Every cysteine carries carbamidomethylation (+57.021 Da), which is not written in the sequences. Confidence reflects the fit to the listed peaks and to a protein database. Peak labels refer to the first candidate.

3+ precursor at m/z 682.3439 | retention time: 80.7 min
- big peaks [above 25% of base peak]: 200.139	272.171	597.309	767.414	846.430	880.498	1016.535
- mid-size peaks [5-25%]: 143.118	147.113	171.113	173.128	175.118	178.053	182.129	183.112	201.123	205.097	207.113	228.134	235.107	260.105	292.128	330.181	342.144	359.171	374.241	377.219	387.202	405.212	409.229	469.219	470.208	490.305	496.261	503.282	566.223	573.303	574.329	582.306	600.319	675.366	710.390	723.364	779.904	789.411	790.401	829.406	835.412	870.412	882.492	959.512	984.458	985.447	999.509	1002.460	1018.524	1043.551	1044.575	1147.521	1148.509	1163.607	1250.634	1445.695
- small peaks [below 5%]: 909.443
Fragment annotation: y1 +R 175.118, y2 +P 272.171, y3 +H 409.229, y4 +S 496.261, y5 +T 597.309, y6 +L 710.390, y7 +G 767.414, y8 +L 880.498, y9 +Y 1043.551, y13 1445.695, y13++ 723.364, y14++ +L 779.904, y16++ +MQ 909.443, b2 +QV 228.134, b3 +M 359.171, b5 +QL 600.319, b9 1002.460, y15-NH3++ 835.412, b3-NH3 342.144, b4-H2O 469.219, b4-NH3 470.208, b5-H2O 582.306, b8-H2O 870.412, b9-H2O 984.458, b9-NH3 985.447, b10-H2O 1147.521, b10-NH3 1148.509, a2 200.139, internal LG-CO 143.118, internal LG 171.113, internal LS-CO 173.128, internal LS-H2O 183.112, internal LS 201.123, internal MQ 260.105
Call: QVMQLSSNNYLGLTSHPR (firm, 99%)
Modified residues: none | Calculated mass: 2044.0160 Da | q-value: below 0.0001 | Protein: 8-amino-7-ketopelargonate synthase (BATR1942_06300, A0ABM5LWI7) | Protein positions: 40-57 | Species: Bacillus atrophaeus | Neutral mass: 2044.010 Da | Order taken from the database: Q1-V2, S6-N9

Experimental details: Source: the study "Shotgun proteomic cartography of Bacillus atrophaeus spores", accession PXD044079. Sample: Bacillus atrophaeus ATCC 9372. Recorded for this sample: strain: ATCC 9372; material: spores; extract: SDS-PAGE single band, trypsin digest. Enzyme used for proteolysis: trypsin. The instrument in this experiment was Q Exactive HF.